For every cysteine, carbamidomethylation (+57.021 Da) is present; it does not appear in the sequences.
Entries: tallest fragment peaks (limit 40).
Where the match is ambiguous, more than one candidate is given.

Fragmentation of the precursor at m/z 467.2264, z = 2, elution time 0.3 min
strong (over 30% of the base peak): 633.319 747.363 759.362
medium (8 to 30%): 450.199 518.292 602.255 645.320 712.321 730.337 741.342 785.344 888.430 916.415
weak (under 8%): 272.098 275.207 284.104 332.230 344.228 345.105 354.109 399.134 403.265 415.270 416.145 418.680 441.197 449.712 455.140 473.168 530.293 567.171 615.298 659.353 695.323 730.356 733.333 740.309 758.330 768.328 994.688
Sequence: WNDDAGKK, probability 99%
Chemical formula: C40H60N12O14 | Precursor error: +3.3 ppm | Intensity explained: 50% | Bond coverage: 6 of 7 | Neutral mass: 932.438 Da
Annotated peaks: 275.207 is y2, 284.104 is b2-NH3, 332.230 is y3, 345.105 is internal NDD, 399.134 is b3-NH3, 403.265 is y4, 518.292 is y5, 633.319 is y6, 730.337 is y7-NH3, 747.363 is y7

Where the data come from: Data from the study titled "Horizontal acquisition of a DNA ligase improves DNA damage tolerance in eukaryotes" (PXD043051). The sample comes from Adineta vaga. Conditions of this sample: material: whole animal soluble protein extract. Cleavage enzyme: trypsin. Measurements were performed with timsTOF Pro as the instrument.